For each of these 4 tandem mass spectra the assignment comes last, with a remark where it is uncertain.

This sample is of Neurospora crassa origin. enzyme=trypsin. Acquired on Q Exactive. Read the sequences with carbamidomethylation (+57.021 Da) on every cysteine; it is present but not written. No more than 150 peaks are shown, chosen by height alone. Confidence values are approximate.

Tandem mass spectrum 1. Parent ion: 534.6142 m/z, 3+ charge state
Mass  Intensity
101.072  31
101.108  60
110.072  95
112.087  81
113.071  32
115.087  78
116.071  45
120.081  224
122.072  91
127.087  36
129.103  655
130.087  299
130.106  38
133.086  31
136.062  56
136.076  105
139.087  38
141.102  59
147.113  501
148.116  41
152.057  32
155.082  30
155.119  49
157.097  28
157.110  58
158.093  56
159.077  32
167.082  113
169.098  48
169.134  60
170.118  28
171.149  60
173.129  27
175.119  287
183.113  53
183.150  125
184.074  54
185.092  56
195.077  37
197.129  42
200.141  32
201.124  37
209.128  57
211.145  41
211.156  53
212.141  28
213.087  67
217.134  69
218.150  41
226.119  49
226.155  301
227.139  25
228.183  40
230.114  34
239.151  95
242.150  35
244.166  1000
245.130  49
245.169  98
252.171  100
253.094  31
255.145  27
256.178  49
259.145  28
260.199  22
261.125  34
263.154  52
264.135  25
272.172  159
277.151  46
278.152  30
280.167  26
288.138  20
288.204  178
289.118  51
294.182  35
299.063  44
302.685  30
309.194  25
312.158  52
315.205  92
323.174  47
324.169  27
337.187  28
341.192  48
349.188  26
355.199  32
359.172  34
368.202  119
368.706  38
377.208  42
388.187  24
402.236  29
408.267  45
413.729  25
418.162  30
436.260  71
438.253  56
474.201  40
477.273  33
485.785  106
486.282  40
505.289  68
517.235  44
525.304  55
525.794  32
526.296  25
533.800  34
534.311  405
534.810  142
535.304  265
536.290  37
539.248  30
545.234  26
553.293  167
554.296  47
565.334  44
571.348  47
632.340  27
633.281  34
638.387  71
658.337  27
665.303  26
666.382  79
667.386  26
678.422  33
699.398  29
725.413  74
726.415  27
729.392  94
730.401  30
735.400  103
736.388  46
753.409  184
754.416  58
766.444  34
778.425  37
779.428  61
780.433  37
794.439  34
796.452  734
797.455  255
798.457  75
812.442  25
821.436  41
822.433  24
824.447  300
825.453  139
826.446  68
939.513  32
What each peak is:
175.119 → y(1)
288.204 → y(2)
632.340 → y(5)
729.392 → y(6)
826.446 → y(7)
413.729 → y(7)²⁺
201.124 → b(2)
157.110 → y(1)-H2O
158.093 → y(1)-NH3
183.113 → b(2)-H2O
355.199 → b(4)-H3PO4
565.334 → b(6)-H3PO4
678.422 → b(7)-H3PO4
173.129 → a(2)
244.166 → a(3)
101.072 → immonium Q
112.087 → immonium R-NH3
245.169 → a(3) 13C
730.401 → y(6) 13C
Proposed peptide: LSAT[Phospho]PILPPQTDLR [fairly high]
Molecular formula: C68H117N18O24P
Order not fixed by the main ion series: L1-S2, A3-L7, Q10-D12

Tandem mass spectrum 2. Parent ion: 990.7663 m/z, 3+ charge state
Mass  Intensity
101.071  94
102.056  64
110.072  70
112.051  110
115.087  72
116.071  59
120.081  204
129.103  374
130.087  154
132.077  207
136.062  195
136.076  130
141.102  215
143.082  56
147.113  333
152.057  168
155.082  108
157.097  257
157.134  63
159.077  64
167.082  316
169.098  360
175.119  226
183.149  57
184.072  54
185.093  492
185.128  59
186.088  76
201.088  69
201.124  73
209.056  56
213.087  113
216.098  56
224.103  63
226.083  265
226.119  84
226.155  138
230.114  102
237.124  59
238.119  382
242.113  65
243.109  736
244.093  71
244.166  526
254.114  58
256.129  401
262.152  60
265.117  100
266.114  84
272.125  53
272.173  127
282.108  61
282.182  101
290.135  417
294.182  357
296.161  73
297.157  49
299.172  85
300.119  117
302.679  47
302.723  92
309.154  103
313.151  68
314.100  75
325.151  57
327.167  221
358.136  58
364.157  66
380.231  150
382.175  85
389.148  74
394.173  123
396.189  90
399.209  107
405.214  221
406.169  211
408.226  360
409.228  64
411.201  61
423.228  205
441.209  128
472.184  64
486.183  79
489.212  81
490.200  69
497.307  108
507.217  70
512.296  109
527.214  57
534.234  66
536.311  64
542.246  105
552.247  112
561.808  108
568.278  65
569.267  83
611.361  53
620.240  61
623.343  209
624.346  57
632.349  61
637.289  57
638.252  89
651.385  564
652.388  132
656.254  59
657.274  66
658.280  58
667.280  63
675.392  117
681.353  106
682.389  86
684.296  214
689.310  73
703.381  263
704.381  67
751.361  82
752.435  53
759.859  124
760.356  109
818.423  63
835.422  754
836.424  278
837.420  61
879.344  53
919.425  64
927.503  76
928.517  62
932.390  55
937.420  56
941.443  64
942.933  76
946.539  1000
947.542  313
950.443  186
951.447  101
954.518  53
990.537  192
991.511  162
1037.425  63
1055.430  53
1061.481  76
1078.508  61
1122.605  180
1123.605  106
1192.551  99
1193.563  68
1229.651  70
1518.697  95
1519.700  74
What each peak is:
147.113 → y(1)
294.182 → y(2)
423.228 → y(3)
536.311 → y(4)
623.343 → y(5)
835.422 → y(7)
950.443 → y(8)
1078.508 → y(9)
1192.551 → y(10)
1518.697 → y(14)
759.859 → y(14)²⁺
129.103 → y(1)-H2O
130.087 → y(1)-NH3
405.214 → y(3)-H2O
1061.481 → y(9)-NH3
314.100 → b(3)-H2O
486.183 → b(5)-H2O
102.056 → a(1)
101.071 → immonium Q
120.081 → immonium F
624.346 → y(5) 13C
760.356 → y(14)²⁺ 13C
836.424 → y(7) 13C
837.420 → y(7) 13C2
951.447 → y(8) 13C
1193.563 → y(10) 13C
1519.700 → y(14) 13C
Proposed peptide: EDSATTS[Phospho]PGSASPALPSAANQDPDSIEFK [very low] / EDS[Phospho]ATTSPGSASPALPSAANQDPDSIEFK [very low] / EDSATTSPGSAS[Phospho]PALPSAANQDPDSIEFK [very low] / EDSAT[Phospho]TSPGSASPALPSAANQDPDSIEFK [very low]
The peaks do not settle the modification site.

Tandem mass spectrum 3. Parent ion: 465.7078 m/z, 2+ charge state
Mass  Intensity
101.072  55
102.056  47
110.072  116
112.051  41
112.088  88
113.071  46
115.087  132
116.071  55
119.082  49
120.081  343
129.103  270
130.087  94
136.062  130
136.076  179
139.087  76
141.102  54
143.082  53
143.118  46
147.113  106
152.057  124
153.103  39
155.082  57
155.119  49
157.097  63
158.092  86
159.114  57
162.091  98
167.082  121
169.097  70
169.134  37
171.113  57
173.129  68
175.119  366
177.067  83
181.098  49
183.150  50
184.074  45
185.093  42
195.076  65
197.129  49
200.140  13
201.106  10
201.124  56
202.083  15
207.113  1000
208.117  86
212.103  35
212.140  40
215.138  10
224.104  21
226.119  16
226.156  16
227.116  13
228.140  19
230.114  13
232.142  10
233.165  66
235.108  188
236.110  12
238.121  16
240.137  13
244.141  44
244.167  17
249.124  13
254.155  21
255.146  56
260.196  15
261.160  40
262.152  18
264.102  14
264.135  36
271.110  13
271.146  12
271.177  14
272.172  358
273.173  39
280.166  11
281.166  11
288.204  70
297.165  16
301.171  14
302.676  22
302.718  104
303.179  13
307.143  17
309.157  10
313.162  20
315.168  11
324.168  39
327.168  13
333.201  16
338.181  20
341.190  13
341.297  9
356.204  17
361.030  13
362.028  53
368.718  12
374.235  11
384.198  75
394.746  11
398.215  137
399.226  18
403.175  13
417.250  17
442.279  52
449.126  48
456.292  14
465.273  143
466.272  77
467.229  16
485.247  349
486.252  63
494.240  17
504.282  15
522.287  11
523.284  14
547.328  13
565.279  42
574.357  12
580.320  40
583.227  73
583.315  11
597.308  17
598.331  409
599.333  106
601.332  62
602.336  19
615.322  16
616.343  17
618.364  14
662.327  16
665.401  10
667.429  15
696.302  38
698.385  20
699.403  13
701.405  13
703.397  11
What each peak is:
175.119 → y(1)
272.172 → y(2)
583.227 → y(5)
696.302 → y(6)
235.108 → b(2)
158.092 → y(1)-NH3
255.146 → y(2)-NH3
341.190 → y(3)-H3PO4
398.215 → y(4)-H3PO4
485.247 → y(5)-H3PO4
598.331 → y(6)-H3PO4
207.113 → a(2)
173.129 → int LS-CO
201.124 → int LS
233.165 → int FL-CO
261.160 → int FL
112.088 → immonium R-NH3
120.081 → immonium F
208.117 → a(2) 13C
236.110 → b(2) 13C
273.173 → y(2) 13C
486.252 → y(5)-H3PO4 13C
599.333 → y(6)-H3PO4 13C
Proposed peptide: SFLSGS[Phospho]PR [fairly high] / SFLS[Phospho]GSPR [very low]
The peaks do not settle the modification site.
Molecular formula: C37H60N11O15P
Order not fixed by the main ion series: S1-F2, S4-S6

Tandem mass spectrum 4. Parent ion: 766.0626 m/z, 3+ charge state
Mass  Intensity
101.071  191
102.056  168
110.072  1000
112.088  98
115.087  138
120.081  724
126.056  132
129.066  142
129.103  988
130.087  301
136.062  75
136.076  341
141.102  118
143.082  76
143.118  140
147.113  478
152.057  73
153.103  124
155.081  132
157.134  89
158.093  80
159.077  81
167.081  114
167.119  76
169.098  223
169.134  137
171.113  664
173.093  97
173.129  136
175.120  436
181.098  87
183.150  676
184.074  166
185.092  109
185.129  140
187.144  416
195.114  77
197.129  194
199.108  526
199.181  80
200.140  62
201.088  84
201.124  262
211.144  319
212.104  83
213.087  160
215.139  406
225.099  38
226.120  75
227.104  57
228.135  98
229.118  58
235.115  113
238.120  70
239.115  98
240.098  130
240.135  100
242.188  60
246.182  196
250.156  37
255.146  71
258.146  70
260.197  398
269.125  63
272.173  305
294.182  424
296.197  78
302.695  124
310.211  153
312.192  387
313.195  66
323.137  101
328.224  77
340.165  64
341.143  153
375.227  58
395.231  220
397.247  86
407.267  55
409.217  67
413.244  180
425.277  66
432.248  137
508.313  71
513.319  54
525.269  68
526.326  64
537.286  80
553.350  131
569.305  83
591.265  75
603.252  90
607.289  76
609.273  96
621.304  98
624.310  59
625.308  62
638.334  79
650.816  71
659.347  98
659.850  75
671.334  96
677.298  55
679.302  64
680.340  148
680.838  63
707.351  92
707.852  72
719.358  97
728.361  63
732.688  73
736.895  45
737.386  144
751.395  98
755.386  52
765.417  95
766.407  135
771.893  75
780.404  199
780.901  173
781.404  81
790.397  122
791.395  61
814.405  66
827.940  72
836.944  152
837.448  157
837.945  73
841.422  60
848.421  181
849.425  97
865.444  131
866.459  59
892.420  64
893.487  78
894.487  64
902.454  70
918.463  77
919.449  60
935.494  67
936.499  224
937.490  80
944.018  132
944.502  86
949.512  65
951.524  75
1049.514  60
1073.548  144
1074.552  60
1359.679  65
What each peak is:
147.113 → y(1)
260.197 → y(2)
375.227 → y(3)
432.248 → y(4)
569.305 → y(5)
199.108 → b(2)
312.192 → b(3)
413.244 → b(4)
526.326 → b(5)
129.103 → y(1)-H2O
130.087 → y(1)-NH3
242.188 → y(2)-H2O
936.499 → y(9)-H3PO4
1073.548 → y(10)-H3PO4
1359.679 → y(13)-H3PO4
680.340 → y(13)-H3PO4²⁺
780.404 → y(15)-H3PO4²⁺
836.944 → y(16)-H3PO4²⁺
893.487 → y(17)-H3PO4²⁺
944.018 → y(18)-H3PO4²⁺
181.098 → b(2)-H2O
294.182 → b(3)-H2O
395.231 → b(4)-H2O
508.313 → b(5)-H2O
171.113 → a(2)
240.135 → int SLG-H2O
258.146 → int SLG
310.211 → int ITL-H2O
328.224 → int ITL
425.277 → int PITL
101.071 → immonium Q
110.072 → immonium H
313.195 → b(3) 13C
680.838 → y(13)-H3PO4²⁺ 13C
780.901 → y(15)-H3PO4²⁺ 13C
781.404 → y(15)-H3PO4²⁺ 13C2
837.448 → y(16)-H3PO4²⁺ 13C
837.945 → y(16)-H3PO4²⁺ 13C2
1074.552 → y(10)-H3PO4 13C
Proposed peptide: TPITLLSLGTQHANIS[Phospho]HGDLK [high]
Molecular formula: C97H163N28O34P
Order not fixed by the main ion series: T1-P2, L6-S16